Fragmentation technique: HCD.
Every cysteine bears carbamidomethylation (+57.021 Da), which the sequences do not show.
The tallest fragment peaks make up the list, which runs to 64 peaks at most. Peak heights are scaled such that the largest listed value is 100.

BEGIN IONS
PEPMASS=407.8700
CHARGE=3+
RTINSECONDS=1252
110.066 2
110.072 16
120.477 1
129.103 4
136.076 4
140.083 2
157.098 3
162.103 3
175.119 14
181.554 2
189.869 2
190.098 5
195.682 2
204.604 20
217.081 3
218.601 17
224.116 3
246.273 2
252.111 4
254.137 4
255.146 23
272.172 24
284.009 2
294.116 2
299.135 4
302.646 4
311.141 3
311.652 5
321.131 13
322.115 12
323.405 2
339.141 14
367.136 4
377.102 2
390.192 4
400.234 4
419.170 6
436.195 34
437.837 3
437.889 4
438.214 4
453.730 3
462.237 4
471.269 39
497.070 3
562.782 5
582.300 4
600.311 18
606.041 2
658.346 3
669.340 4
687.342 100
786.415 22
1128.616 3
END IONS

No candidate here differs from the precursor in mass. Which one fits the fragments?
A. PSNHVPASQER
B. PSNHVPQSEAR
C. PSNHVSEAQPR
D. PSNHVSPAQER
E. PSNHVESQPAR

(C)
b and y ions matched in the spectrum: 8 for A, 8 for B, 13 for C, 10 for D and 9 for E.

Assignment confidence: 99%
Fragment matches:
m/z 175.119: y1
m/z 272.172: y2
m/z 400.234: y3
m/z 471.269: y4
m/z 600.311: y5
m/z 687.342: y6
m/z 786.415: y7
m/z 462.237: y8^2
m/z 562.782: y10^2
m/z 299.135: b3
m/z 436.195: b4
m/z 218.601: b4^2
m/z 311.652: b6^2
m/z 255.146: y2-NH3
m/z 582.300: y5-H2O
m/z 669.340: y6-H2O
m/z 453.730: y8-NH3^2
m/z 419.170: b4-NH3
m/z 302.646: b6-H2O^2
m/z 157.098: a2
m/z 217.081: internal SE
m/z 224.116: internal NH-CO
m/z 252.111: internal NH
m/z 321.131: internal SNH-H2O
m/z 339.141: internal SNH
m/z 110.072: immonium H